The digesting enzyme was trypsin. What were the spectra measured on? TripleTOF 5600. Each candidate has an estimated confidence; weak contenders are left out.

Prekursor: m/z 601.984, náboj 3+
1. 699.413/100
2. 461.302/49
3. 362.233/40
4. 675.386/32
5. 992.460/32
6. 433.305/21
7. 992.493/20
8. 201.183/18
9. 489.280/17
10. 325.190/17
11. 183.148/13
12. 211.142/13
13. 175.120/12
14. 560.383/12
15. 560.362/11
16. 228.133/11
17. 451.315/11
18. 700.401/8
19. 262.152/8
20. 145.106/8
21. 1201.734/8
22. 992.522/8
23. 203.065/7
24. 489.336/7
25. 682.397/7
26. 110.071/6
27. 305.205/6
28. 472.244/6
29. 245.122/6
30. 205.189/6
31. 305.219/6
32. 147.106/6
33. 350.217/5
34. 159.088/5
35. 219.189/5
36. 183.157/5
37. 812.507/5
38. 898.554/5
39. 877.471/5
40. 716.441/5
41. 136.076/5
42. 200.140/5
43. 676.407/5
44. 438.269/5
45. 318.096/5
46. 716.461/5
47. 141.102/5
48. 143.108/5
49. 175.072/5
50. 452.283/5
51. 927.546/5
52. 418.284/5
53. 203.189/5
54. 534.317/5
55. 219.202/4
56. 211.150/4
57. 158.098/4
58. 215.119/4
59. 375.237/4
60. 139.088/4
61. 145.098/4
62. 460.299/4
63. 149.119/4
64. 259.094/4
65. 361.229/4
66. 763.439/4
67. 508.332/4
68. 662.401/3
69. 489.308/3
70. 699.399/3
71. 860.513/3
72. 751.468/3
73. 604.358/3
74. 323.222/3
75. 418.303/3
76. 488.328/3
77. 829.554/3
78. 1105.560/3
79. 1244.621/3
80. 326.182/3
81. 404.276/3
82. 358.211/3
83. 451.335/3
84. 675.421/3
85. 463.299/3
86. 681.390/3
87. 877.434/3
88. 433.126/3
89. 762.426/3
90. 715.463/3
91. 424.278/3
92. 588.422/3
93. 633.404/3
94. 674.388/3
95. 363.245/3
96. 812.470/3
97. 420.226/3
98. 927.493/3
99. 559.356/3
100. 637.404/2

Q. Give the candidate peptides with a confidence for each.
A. [iTRAQ8plex]-GVVDSDDLPLNISR
Assignment confidence: very high

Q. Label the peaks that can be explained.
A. 158.10 = y1-NH3 | 175.07 = internal-DS-CO | 175.12 = y1 | 183.15 = internal-LP-CO | 200.14 = internal-LN-CO | 203.07 = internal-DS | 211.14 = internal-LP | 228.13 = internal-LN | 245.12 = y2-NH3 | 262.15 = y2 | 305.22 = intact tag | 318.10 = internal-DSD | 325.19 = internal-PLN | 350.22 = y6++ | 358.21 = y3-NH3 | 362.23 = b1 | 375.24 = y3 | 433.13 = internal-DSDD | 433.31 = a2 | 438.27 = internal-LPLN | 461.30 = b2 | 472.24 = y4-NH3 | 489.28 = y4 | 560.36 = b3 | 675.39 = b4 | 681.39 = y6-H2O | 682.40 = y6-NH3 | 699.41 = y6 | 762.43 = b5 | 812.51 = y7 | 877.47 = b6 | 927.55 = y8 | 992.49 = b7 | 1105.56 = b8 | 1244.62 = y11